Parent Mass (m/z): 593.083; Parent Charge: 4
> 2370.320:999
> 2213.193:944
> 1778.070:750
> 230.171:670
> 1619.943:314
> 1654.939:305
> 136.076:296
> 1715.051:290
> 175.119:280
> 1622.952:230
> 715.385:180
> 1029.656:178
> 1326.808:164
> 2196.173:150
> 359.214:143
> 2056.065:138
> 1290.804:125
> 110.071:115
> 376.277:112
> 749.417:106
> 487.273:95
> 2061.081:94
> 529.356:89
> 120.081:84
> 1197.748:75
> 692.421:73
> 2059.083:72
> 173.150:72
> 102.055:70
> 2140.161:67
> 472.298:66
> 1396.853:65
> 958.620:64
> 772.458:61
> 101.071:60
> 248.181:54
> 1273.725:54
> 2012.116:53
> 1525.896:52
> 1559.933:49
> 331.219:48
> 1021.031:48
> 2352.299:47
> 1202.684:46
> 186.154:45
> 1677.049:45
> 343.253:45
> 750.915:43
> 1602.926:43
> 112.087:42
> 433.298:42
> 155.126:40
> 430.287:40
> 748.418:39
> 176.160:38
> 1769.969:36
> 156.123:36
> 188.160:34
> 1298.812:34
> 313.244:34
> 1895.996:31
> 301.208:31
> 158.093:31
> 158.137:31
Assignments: 175.119 y(1); 1396.853 y(7); 1525.896 y(8); 1654.939 y(9); 1769.969 y(10); 359.214 b(1); 472.298 b(2); 715.385 b(4); 158.093 y(1)-NH3; 331.219 a(1); 101.071 imm. Q; 102.055 imm. E; 112.087 imm. R-NH3; 120.081 imm. F; 230.171 whole tag
Best match: (+229.16)-EIQDEELK(+229.16)K(+229.16)FC(+57.02)SR
Match confidence: good, 90%
Also possible: none
PTMs: a TMT 6/10/11-plex tag on the N-terminus, a TMT 6/10/11-plex tag on K8, a TMT 6/10/11-plex tag on K9 and carbamidomethylation on C11
Monoisotopic mass: 2368.3029 Da
Backbone bonds with an ion: 7 of 12
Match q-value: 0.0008
Protein match: AP-5 complex subunit zeta-1 (AP5Z1, O43299)
Taxon: Homo sapiens
Precursor neutral mass: 2368.303 Da
Order not fixed by the main ion series: L7-S12

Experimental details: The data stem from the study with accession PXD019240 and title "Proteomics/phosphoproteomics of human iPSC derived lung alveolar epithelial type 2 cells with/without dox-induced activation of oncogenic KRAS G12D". Sample: Homo sapiens. The sample: strain: iPSC line with NKX2-1 GFP and SFTPC tdTomato reporters; material: iPSC-derived alveolar epithelial type 2 cells; genotype: doxycycline-inducible KRAS G12D in AAVS1; extract: whole proteome; tmt mix: doxycycline vs vehicle. Peptides were generated by digestion with trypsin. The mass spectrometer used for acquisition was Q Exactive HF-X. Charge deconvolution was applied to those fragments whose charge was readable.